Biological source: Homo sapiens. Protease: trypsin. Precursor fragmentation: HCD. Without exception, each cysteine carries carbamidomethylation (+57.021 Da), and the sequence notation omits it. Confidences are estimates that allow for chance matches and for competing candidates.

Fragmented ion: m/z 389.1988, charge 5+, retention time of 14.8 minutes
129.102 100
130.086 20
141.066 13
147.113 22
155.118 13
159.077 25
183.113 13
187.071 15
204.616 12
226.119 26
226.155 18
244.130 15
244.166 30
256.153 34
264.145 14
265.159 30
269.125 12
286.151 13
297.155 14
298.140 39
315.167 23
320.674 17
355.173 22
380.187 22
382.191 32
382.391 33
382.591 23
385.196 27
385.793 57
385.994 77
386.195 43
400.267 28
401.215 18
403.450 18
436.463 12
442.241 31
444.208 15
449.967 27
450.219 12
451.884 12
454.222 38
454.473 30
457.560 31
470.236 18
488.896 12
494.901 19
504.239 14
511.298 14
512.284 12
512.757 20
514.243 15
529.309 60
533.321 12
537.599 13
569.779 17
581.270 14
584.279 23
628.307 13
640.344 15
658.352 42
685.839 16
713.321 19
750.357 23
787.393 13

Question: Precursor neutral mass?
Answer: The calculation (m/z − 1.00728) × 5 returns 1940.958 Da.

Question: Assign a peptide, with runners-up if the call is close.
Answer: KADKESRPENEEERPK - very high, 99%

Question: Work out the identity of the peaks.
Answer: y(1)-H2O 129.102 | y(1)-NH3 130.086 | y(1) 147.113 | int AD-CO 159.077 | b(2)-NH3 183.113 | int AD 187.071 | y(2)-H2O 226.155 | int DK 244.130 | y(2) 244.166 | y(4)-H2O 2+ 256.153 | y(4) 2+ 265.159 | int ER 286.151 | b(3)-H2O 297.155 | b(3)-NH3 298.140 | b(3) 315.167 | y(5)-H2O 2+ 320.674 | y(6)-H2O 2+ 385.196 | precursor-NH3 5+ 385.793 | precursor-NH3 5+ iso1 385.994 | precursor-NH3 5+ iso2 386.195 | y(3) 400.267 | int ADKE 444.208 | y(11) 3+ 457.560 | int ESRP 470.236 | y(4)-H2O 511.298 | y(4)-NH3 512.284 | b(9)-NH3 2+ 512.757 | y(4) 529.309 | b(10)-NH3 2+ 569.779 | y(5)-H2O 640.344 | y(5) 658.352 | y(11) 2+ 685.839 | y(12) 2+ 750.357 | y(6) 787.393

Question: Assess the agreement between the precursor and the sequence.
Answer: The calculated m/z is 389.1983, so the error is +1.3 ppm.

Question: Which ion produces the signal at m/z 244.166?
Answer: The annotation at m/z 244.166 is y(2), which stands for the last 2 residues (PK), charge 1+.

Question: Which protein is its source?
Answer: Protein XRP2 (RP2, O75695), residues 10 to 25.

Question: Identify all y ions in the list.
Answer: y1, y2, y3, y4, y5, y6, y11 and y12.